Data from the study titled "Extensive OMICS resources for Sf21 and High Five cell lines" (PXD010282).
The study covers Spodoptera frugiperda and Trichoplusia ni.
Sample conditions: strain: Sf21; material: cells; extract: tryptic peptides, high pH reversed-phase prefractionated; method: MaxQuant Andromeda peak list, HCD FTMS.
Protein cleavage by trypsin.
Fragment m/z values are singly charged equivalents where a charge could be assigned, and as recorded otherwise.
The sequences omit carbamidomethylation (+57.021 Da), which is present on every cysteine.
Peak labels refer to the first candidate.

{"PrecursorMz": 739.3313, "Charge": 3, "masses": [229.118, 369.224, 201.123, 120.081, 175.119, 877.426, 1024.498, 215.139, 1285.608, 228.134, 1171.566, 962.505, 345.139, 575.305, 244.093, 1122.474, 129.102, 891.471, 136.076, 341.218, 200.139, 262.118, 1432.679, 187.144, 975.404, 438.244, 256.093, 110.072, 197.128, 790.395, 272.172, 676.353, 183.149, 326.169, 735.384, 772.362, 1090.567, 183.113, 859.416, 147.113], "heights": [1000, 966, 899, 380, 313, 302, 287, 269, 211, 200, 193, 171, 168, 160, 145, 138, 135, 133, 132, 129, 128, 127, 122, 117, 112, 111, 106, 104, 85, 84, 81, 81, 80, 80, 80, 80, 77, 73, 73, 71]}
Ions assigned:
y1 175.12
y2 272.17
y3 369.22
y8 975.40
y9 1122.47
b2 229.12
y4-H3PO4 438.24
y5-H3PO4 575.31
y6-H3PO4 676.35
y7-H3PO4 790.40
y8-H3PO4 877.43
y9-H3PO4 1024.50
y10-H3PO4 1171.57
y11-H3PO4 1285.61
y12-H3PO4 1432.68
a2 201.12
int. IT-CO 187.14
int. IT-H2O 197.13
int. IT 215.14
int. DQ 244.09
int. FN 262.12
int. TDQ 345.14
H immonium 110.07
F immonium 120.08
Suggested sequence: VEITDQFNFFSNTHS[Phospho]PPR 0.98
Elemental formula: C96H139N26O33P
Calculated monoisotopic mass: 2214.9735 Da
Explained intensity: 79%
Backbone bonds with an ion: 6 of 17
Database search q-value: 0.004
From protein: Uncharacterized protein LOC118278488 isoform X1 (LOC118278488, A0A9R0E6M6)
Taxon: Spodoptera frugiperda
Order taken from the database: V1-E2, I3-F9, S11-S15